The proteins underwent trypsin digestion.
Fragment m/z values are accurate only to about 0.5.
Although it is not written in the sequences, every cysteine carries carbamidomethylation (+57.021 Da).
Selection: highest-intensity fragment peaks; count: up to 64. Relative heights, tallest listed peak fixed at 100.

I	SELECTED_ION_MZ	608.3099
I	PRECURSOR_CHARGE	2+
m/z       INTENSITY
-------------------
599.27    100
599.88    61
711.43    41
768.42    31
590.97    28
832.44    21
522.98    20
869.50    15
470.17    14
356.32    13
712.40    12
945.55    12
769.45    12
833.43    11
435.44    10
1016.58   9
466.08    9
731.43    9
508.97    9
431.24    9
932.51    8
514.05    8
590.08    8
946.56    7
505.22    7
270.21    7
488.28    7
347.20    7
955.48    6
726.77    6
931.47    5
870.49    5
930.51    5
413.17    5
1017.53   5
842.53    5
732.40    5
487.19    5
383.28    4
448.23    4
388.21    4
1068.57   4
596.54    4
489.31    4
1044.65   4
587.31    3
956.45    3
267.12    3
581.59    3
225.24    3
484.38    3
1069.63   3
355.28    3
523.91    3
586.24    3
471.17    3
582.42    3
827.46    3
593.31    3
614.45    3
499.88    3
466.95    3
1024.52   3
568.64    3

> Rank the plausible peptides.
  QAFTGPPENVR: confident

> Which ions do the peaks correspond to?
- 388.21: y3 +NVR
- 614.45: y5 +PE
- 711.43: y6 +P
- 356.32: y6++
- 768.42: y7 +G
- 869.50: y8 +T
- 435.44: y8++
- 1016.58: y9 +F
- 508.97: y9++
- 347.20: b3 +QAF
- 448.23: b4 +T
- 505.22: b5 +G
- 431.24: b4-NH3
- 487.19: b5-H2O
- 488.28: b5-NH3
- 1024.52: b10-NH3
- 599.27: parent-H2O++
- 712.40: y6 isotope
- 769.45: y7 isotope
- 870.49: y8 isotope
- 1017.53: y9 isotope

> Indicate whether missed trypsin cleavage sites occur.
No site was missed.

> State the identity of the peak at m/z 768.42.
The peak at m/z 768.42 belongs to y7, i.e. the last 7 residues (GPPENVR), charge 1+.